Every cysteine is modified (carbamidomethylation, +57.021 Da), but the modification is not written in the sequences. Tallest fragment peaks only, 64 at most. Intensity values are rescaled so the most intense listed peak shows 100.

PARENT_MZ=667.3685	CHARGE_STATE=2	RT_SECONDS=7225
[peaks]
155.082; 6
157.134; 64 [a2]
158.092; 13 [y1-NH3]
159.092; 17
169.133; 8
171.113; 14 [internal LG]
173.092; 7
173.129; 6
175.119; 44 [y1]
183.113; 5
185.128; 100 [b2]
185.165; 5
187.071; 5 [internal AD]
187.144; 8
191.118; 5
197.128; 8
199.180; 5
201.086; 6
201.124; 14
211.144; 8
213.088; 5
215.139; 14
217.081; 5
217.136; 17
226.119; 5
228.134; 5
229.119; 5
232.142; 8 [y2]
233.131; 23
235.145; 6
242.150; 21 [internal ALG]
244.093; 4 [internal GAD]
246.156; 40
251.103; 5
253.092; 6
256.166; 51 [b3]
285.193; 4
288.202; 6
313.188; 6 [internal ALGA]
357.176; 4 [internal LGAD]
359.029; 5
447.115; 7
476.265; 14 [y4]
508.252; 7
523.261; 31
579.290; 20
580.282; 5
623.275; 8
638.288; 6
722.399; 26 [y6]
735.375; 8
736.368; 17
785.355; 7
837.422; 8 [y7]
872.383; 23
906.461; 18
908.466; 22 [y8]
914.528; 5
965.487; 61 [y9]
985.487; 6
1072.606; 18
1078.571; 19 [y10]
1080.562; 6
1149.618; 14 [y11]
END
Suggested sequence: ALALGADFVMLGR (0.99)
PTMs: none; Calculated monoisotopic mass: 1332.7224 Da; Mass error: +0.0 ppm; Intensity explained: 52%; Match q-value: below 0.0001; Protein: FMN-dependent alpha-hydroxy acid dehydrogenase family protein (SPO1172, Q5LU86); Position in protein: 319-331; Organism: Ruegeria pomeroyi; Measured neutral mass: 1332.722 Da; Order taken from the database: A1-L2, F8-V9, M10-L11

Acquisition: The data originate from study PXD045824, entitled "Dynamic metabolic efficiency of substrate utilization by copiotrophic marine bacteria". Species in the dataset: Alteromonas macleodii and Ruegeria pomeroyi DSS-3. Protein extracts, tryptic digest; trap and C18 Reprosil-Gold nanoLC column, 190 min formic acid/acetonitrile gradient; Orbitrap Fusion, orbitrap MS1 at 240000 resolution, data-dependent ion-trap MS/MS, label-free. The sample: strain: DSS-3; material: cells; medium: acetate. The protein sample was treated with trypsin for digestion. Instrument of acquisition: Orbitrap Fusion.